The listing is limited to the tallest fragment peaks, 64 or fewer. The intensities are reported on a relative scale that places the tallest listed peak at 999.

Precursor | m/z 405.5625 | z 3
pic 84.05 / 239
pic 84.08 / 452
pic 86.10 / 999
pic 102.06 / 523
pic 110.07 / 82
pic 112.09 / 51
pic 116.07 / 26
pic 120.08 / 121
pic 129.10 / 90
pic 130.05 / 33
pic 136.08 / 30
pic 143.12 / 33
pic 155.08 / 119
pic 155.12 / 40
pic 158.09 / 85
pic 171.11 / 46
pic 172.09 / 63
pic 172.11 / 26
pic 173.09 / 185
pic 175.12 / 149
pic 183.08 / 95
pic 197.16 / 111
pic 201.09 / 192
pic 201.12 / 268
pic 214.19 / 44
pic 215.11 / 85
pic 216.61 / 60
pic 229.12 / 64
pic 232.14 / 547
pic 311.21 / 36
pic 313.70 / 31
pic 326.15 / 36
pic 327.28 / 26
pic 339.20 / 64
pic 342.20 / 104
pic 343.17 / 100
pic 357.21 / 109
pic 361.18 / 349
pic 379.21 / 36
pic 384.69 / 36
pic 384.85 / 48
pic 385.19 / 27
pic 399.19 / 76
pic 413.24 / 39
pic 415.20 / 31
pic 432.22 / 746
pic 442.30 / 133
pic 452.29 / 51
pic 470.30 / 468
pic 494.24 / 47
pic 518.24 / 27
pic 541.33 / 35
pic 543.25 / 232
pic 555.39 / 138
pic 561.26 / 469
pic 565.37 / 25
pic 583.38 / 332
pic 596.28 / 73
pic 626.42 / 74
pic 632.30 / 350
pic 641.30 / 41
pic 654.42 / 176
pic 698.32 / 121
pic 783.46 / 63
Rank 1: KLDLLAEAEGR (99%)
Modified residues: none; Formula: C52H91N15O18; Intensity explained: 85%; Protein match: Band 7 protein (Pden_4673, A1BB40); Location: 417-427; Species: Paracoccus denitrificans; Measured neutral mass: 1213.666 Da; Residues the ladder does not order: K1-D3
Fragment annotation: imm E-18 84.05, imm K-17 84.08, imm L/I 86.10, imm E 102.06, imm R-17 112.09, y1-17 158.09, y3-18(2+) 172.09, int(AE-28) 173.09, y1 175.12, int(AE-18) 183.08, int(AE) 201.09, int(LD-28) 201.12, a2 214.19, y2-17 215.11, y4(2+) 216.61, int(LD) 229.12, y2 232.14, b3-18 339.20, int(LDL) 342.20, y3-18 343.17, b3 357.21, y3 361.18, int(DLLA) 413.24, y4-17 415.20, y4 432.22, a4 442.30, b4-18 452.29, b4 470.30, y5-18 543.25, a5 555.39, y5 561.26, b5-18 565.37, b5 583.38, a6 626.42, y6 632.30, b6 654.42, b7 783.46

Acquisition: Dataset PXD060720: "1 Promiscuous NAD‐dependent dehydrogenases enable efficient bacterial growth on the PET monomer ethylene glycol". Organism of origin: Paracoccus denitrificans SD1. Cell pellets lysed in detergent with heat and sonication, reduced (TCEP), alkylated (iodoacetamide), SP3 cleanup and tryptic digest, C18 desalting; nanoLC C18 reversed-phase, Orbitrap, data-independent acquisition. Conditions of this sample: material: cells. The protease here was trypsin. Mass spectrometer: Orbitrap Exploris 480. Fragmentation method: HCD.